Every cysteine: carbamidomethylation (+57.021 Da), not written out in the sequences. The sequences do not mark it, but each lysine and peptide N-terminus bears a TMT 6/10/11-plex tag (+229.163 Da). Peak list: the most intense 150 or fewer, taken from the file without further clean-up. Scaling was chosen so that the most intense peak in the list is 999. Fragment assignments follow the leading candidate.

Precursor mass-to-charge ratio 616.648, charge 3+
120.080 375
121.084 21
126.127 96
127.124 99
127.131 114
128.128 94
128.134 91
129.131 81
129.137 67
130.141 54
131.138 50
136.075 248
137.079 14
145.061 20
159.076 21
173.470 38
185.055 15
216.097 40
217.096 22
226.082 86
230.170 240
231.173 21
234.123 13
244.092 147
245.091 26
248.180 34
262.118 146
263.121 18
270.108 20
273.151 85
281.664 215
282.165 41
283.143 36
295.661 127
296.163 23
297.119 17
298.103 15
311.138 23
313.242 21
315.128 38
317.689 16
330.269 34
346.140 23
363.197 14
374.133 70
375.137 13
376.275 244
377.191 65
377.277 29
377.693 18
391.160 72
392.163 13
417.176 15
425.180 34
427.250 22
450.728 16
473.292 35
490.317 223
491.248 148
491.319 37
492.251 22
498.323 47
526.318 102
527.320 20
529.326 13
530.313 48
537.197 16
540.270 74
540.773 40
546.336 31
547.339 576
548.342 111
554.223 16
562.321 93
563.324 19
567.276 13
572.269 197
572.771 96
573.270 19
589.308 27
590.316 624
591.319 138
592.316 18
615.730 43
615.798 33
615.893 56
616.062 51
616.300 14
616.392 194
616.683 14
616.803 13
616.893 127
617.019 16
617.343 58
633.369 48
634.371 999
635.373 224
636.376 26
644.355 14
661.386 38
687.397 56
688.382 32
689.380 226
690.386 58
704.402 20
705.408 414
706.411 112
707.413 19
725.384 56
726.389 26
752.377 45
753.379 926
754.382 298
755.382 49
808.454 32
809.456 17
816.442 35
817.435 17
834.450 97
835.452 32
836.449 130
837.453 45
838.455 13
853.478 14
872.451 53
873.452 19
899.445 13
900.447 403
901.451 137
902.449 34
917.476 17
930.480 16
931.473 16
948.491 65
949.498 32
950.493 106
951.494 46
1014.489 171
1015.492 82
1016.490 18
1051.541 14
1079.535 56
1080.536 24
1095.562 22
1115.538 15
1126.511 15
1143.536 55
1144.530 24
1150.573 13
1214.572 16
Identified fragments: [(376.275, "y1"), (490.317, "y2"), (547.339, "y3"), (634.371, "y4"), (317.689, "y4^2"), (705.408, "y5"), (834.450, "y6"), (948.491, "y7"), (1095.562, "y8"), (491.248, "b2"), (590.316, "b3"), (753.379, "b4"), (900.447, "b5"), (1014.489, "b6"), (1143.536, "b7"), (1214.572, "b8"), (473.292, "y2-NH3"), (529.326, "y3-H2O"), (530.313, "y3-NH3"), (687.397, "y5-H2O"), (688.382, "y5-NH3"), (816.442, "y6-H2O"), (930.480, "y7-H2O"), (427.250, "b2-CH4SO"), (526.318, "b3-CH4SO"), (689.380, "b4-CH4SO"), (836.449, "b5-CH4SO"), (950.493, "b6-CH4SO"), (1079.535, "b7-CH4SO"), (1126.511, "b7-NH3"), (1150.573, "b8-CH4SO"), (562.321, "a3"), (725.384, "a4"), (872.451, "a5"), (1115.538, "a7"), (145.061, "SG internal"), (159.076, "AS internal"), (216.097, "ASG internal"), (226.082, "NE-H2O internal"), (234.123, "FN-CO internal"), (244.092, "NE internal"), (262.118, "FN internal"), (283.143, "YF-CO internal"), (297.119, "NEA-H2O internal"), (311.138, "YF internal"), (315.128, "NEA internal"), (391.160, "FNE internal"), (425.180, "YFN internal"), (554.223, "YFNE internal"), (120.080, "imm. F"), (136.075, "imm. Y"), (230.170, "cleaved tag"), (126.127, "reporter ion"), (127.124, "reporter ion"), (127.131, "reporter ion"), (128.128, "reporter ion"), (128.134, "reporter ion"), (129.131, "reporter ion"), (129.137, "reporter ion"), (130.141, "reporter ion"), (131.138, "reporter ion"), (121.084, "imm. F isotope"), (137.079, "imm. Y isotope"), (231.173, "cleaved tag isotope"), (263.121, "FN internal isotope"), (377.277, "y1 isotope"), (392.163, "FNE internal isotope"), (491.319, "y2 isotope"), (492.251, "b2 isotope"), (527.320, "b3-CH4SO isotope"), (548.342, "y3 isotope"), (563.324, "a3 isotope"), (591.319, "b3 isotope"), (635.373, "y4 isotope"), (636.376, "y4 2nd isotope"), (690.386, "b4-CH4SO isotope"), (706.411, "y5 isotope"), (707.413, "y5 2nd isotope"), (726.389, "a4 isotope"), (754.382, "b4 isotope"), (755.382, "b4 2nd isotope"), (835.452, "y6 isotope"), (837.453, "b5-CH4SO isotope"), (838.455, "b5-CH4SO 2nd isotope"), (873.452, "a5 isotope"), (901.451, "b5 isotope"), (902.449, "b5 2nd isotope"), (949.498, "y7 isotope"), (951.494, "b6-CH4SO isotope"), (1015.492, "b6 isotope"), (1016.490, "b6 2nd isotope"), (1080.536, "b7-CH4SO isotope"), (1144.530, "b7 isotope")]
Putative IDs:
#1 M[+15.9949]NVYFNEASGNK, 0.99
Formula: C75[13C]8H128N18[15N]2O25S
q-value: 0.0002
Source protein: Tubulin beta chain (CTHT_0041050, G0SA54)
Position in protein: 47-58
Neutral mass: 1846.922 Da
Residues whose order the peaks leave open: M1-N2

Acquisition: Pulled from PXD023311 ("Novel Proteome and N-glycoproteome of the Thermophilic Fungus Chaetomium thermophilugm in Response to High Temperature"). The sample was obtained from Thermochaetoides thermophila. Sample conditions: strain: CGMCC 3.17990; material: mycelium; medium: CCM medium; time: 3 days growth; temperature: 30, 50 and 55 °C mixed in one TMT set; fraction: 3. Proteolytic enzyme: trypsin. The mass spectrometer used was Q Exactive Plus, with HCD as the fragmentation method.